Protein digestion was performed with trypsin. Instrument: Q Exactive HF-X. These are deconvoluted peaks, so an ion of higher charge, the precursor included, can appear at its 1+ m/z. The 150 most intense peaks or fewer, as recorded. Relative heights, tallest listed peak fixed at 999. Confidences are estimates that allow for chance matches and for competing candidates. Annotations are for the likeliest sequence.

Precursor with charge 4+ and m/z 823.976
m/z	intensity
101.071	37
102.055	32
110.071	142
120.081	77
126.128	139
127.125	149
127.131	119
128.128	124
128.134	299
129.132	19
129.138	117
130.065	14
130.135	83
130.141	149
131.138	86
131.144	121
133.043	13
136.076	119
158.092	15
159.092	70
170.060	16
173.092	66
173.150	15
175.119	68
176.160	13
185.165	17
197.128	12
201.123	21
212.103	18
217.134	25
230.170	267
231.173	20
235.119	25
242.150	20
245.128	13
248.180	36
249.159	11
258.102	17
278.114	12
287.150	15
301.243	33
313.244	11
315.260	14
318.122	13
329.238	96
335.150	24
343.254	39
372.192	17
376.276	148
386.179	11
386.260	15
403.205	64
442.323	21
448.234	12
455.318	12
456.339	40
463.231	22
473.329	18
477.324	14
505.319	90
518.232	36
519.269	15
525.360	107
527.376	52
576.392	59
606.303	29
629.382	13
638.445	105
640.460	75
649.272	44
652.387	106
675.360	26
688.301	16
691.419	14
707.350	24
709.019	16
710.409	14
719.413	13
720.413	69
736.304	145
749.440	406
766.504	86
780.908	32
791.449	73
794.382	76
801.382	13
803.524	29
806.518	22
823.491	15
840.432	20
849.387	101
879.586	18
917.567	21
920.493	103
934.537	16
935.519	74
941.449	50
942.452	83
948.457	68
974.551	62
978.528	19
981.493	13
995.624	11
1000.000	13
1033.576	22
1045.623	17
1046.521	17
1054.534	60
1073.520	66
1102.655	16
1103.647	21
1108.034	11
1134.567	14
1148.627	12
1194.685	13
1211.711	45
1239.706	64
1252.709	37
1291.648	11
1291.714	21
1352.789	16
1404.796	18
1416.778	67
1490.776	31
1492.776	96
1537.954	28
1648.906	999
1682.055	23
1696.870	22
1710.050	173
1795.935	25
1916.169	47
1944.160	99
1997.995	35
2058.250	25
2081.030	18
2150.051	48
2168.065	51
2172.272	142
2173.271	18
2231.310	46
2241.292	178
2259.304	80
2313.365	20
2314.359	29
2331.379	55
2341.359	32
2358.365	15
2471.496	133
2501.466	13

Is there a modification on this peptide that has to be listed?
Yes. Modification(s): a TMT 6/10/11-plex tag on the N-terminus, a TMT 6/10/11-plex tag on K11 and a TMT 6/10/11-plex tag on K22.

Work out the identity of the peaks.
[(376.276, "y1"), (505.319, "y2"), (652.387, "y3"), (749.440, "y4"), (935.519, "y5"), (343.254, "b1"), (456.339, "b2"), (527.376, "b3"), (640.460, "b4"), (803.524, "b5"), (917.567, "b6"), (1045.623, "b7"), (1102.655, "b8"), (1239.706, "b9"), (1352.789, "b10"), (1710.050, "b11"), (1944.160, "b13"), (2172.272, "b15"), (2259.304, "b16"), (2358.365, "b17"), (2241.292, "b16-18"), (2341.359, "b17-17"), (315.260, "a1"), (1211.711, "a9"), (1682.055, "a11"), (1916.169, "a13"), (2231.310, "a16"), (463.231, "internal PHID"), (101.071, "imm Q"), (102.055, "imm E"), (110.071, "imm H"), (120.081, "imm F"), (136.076, "imm Y"), (159.092, "imm W"), (230.170, "intact tag"), (126.128, "reporter ion"), (127.125, "reporter ion"), (127.131, "reporter ion"), (128.128, "reporter ion"), (128.134, "reporter ion"), (129.132, "reporter ion"), (129.138, "reporter ion"), (130.135, "reporter ion"), (130.141, "reporter ion"), (131.138, "reporter ion"), (131.144, "reporter ion"), (231.173, "intact tag isotope"), (2173.271, "b15 isotope")]

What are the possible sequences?
(+229.16)-LLALYNQGHIK(+229.16)PHIDSVWPFEK(+229.16) (99%)

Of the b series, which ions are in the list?
b1, b2, b3, b4, b5, b6, b7, b8, b9, b10, b11, b13, b15, b16 and b17.

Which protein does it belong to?
Synaptic vesicle membrane protein VAT-1 homolog (VAT1, Q99536), residues 345 to 366.

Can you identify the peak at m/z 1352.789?
The identity of the m/z 1352.789 peak is b10: the first 10 residues (LLALYNQGHI), charge 1+.